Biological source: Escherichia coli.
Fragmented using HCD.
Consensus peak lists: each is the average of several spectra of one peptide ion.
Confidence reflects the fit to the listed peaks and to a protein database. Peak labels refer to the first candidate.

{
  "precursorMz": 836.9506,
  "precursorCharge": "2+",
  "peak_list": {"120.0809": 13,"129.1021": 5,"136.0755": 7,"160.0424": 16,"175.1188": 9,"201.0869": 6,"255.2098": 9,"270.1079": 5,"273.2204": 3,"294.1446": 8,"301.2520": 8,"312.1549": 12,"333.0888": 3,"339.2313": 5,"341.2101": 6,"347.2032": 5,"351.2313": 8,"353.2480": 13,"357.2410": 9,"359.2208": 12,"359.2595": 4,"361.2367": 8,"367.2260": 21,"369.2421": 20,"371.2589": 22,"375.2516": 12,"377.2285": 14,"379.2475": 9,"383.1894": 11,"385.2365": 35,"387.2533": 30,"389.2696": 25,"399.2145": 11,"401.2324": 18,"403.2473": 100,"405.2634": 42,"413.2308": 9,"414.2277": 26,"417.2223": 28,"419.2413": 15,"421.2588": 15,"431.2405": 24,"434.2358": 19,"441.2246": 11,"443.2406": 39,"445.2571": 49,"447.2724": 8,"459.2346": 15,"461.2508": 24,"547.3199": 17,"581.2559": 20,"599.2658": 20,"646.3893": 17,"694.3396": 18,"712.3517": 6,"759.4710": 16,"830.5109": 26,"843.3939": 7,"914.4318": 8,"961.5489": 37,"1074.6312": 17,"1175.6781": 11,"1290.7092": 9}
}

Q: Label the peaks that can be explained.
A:
| m/z | ion |
|---|---|
| 175.1188 | y1 +R |
| 347.2032 | y3 +TA |
| 434.2358 | y4 +S |
| 547.3199 | y5 +L |
| 646.3893 | y6 +V |
| 759.4710 | y7 +L |
| 830.5109 | y8 +A |
| 961.5489 | y9 +M |
| 1074.6312 | y10 +L |
| 1175.6781 | y11 +T |
| 1290.7092 | y12 +D |
| 312.1549 | b3 +E[-18.0106]TV |
| 383.1894 | b4 +A |
| 599.2658 | b6 +DT |
| 712.3517 | b7 +L |
| 843.3939 | b8 +M |
| 914.4318 | b9 +A |
| 294.1446 | b3-18 |
| 581.2559 | b6-18 |
| 694.3396 | b7-18 |
| 401.2324 | int. VLST |
| 417.2223 | int. TLMA |

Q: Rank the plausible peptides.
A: E[-18.0106]TVADTLMALVLSTAR
Certainty: 0.99

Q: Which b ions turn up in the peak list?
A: b3, b4, b6, b7, b8 and b9.

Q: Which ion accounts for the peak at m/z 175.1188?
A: m/z 175.1188 is due to y1, that is, the last residue (R), charge 1+.

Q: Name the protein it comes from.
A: Glyoxylate/hydroxypyruvate reductase B (ghrB, P37666), residues 101 to 116.

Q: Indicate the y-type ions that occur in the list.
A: y1, y3, y4, y5, y6, y7, y8, y9, y10, y11 and y12.